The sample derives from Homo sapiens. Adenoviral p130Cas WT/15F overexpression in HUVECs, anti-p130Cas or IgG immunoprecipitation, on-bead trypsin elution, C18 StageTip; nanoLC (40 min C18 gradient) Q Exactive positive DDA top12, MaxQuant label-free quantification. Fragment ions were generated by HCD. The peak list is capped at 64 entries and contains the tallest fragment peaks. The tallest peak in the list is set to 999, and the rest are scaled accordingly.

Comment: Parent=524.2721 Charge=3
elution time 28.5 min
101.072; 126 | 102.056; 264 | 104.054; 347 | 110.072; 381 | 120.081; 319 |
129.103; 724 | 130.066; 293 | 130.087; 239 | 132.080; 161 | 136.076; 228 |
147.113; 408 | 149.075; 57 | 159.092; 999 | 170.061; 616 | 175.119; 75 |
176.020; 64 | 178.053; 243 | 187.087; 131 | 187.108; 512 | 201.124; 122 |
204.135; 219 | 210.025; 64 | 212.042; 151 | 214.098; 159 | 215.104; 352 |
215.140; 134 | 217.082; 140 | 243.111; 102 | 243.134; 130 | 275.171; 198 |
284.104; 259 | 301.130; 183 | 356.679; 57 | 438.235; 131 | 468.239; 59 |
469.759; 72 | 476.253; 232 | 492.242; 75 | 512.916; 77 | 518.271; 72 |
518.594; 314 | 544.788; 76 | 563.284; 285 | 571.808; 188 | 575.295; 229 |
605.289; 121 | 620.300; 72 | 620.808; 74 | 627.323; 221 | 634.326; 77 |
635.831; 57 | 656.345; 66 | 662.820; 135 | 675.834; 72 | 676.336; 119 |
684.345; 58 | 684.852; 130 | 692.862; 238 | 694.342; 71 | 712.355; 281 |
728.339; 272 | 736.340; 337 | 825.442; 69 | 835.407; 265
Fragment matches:
y1 147.11
y2 204.14
y3 275.17
y4 438.24
y5 575.30
y6 712.36
y6^2 356.68
y7 825.44
y8^2 469.76
y10^2 571.81
y11^2 635.83
y12^2 692.86
b2 301.13
b11^2 684.35
y1-H2O 129.10
y1-NH3 130.09
y2-NH3 187.11
y11-NH3^2 627.32
b2-NH3 284.10
b6-H2O 728.34
b11-NH3^2 675.83
prec-H2O^3 518.27
prec-NH3^3 518.59
internal NQ 243.11
imm Q 101.07
imm H 110.07
imm F 120.08
imm Y 136.08
imm W 159.09
Matches: {"WNQGFIIHHYAGK": "secure, 99%"}
Chemical formula: C75H103N21O17
Protein: Unconventional myosin-Ie (MYO1E, Q12965)
Species: Homo sapiens
Order not shown by the fragments: G4-F5